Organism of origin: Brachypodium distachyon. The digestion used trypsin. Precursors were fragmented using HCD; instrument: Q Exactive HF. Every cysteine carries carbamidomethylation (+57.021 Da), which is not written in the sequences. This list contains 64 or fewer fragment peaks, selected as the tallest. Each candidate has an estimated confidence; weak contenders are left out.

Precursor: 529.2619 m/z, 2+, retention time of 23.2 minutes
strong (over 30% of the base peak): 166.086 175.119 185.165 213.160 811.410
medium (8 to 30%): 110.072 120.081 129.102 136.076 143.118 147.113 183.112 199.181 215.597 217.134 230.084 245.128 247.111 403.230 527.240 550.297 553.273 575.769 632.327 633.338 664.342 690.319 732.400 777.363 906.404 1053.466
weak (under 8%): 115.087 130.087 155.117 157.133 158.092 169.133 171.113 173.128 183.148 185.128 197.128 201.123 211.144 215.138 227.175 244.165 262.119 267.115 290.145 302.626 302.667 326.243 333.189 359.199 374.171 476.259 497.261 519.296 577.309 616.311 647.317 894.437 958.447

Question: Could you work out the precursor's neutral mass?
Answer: Result 1056.509 Da; calc: (m/z − 1.00728) × 2.

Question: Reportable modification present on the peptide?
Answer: Yes. Modification list: oxidation on M2.

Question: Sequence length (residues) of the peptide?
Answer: Its length is 8 residues.

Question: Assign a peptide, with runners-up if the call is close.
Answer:
  VM(+15.99)FNFLDR (0.99)

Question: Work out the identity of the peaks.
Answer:
175.12 y1
290.15 y2
403.23 y3
550.30 y4
664.34 y5
811.41 y6
958.45 y7
247.11 b2
158.09 y1-NH3
647.32 y5-NH3
183.11 b2-CH4SO
497.26 prec-CH4SO++
120.08 imm F

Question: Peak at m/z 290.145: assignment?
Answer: That peak, m/z 290.145, is y2: the last 2 residues (DR), charge 1+.